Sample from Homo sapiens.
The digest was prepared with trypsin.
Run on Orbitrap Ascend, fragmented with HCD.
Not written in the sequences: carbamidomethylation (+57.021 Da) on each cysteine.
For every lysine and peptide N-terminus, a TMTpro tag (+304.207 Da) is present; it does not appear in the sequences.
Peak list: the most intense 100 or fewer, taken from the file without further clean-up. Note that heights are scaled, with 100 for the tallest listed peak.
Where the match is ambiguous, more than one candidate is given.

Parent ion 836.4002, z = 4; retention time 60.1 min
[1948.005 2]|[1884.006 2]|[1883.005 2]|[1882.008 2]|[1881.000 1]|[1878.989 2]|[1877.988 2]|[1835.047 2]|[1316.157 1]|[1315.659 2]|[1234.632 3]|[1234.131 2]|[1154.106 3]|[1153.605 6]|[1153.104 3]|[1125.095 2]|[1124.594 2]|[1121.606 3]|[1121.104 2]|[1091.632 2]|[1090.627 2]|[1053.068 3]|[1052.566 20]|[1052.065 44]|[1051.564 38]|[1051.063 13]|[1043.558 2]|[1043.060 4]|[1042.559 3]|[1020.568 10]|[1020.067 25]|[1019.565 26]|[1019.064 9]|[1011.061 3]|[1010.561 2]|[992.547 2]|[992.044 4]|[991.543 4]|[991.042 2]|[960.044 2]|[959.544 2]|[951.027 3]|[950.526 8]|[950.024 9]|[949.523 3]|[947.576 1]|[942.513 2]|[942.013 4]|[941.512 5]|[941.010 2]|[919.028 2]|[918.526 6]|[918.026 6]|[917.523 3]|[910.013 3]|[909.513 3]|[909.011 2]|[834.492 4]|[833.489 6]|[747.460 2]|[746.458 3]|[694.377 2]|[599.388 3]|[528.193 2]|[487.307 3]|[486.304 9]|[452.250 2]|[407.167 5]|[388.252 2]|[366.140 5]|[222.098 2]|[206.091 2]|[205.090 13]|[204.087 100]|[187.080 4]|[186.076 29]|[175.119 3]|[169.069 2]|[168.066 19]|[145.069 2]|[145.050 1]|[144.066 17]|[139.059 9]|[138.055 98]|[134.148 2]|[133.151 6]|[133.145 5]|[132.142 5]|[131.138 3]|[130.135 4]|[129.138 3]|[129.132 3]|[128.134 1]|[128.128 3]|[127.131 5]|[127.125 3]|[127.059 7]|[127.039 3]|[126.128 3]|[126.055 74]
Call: M[+15.9949]IENGSLSFLPTLR plus an N-glycan near 1445 Da; its composition is open [90%]
Peak annotations: [(175.119, "y_1"), (486.304, "y_4"), (599.388, "y_5"), (746.458, "y_6"), (833.489, "y_7"), (1090.627, "y_10"), (452.250, "b_1"), (694.377, "b_3"), (138.055, "HexNAc fragment"), (144.066, "HexNAc fragment"), (168.066, "HexNAc-2H2O"), (186.076, "HexNAc-H2O"), (204.087, "HexNAc"), (366.140, "HexHexNAc"), (528.193, "Hex2HexNAc"), (949.523, "Y0++"), (1051.063, "Y1++"), (126.128, "reporter"), (127.125, "reporter"), (127.131, "reporter"), (128.128, "reporter"), (128.134, "reporter"), (129.132, "reporter"), (129.138, "reporter"), (130.135, "reporter"), (131.138, "reporter"), (132.142, "reporter"), (133.145, "reporter"), (133.151, "reporter"), (134.148, "reporter"), (139.059, "HexNAc fragment 13C"), (145.069, "HexNAc fragment 13C"), (169.069, "HexNAc-2H2O 13C"), (187.080, "HexNAc-H2O 13C"), (205.090, "HexNAc 13C"), (206.091, "HexNAc 13C2"), (487.307, "y_4 13C"), (747.460, "y_6 13C"), (834.492, "y_7 13C"), (1091.632, "y_10 13C")]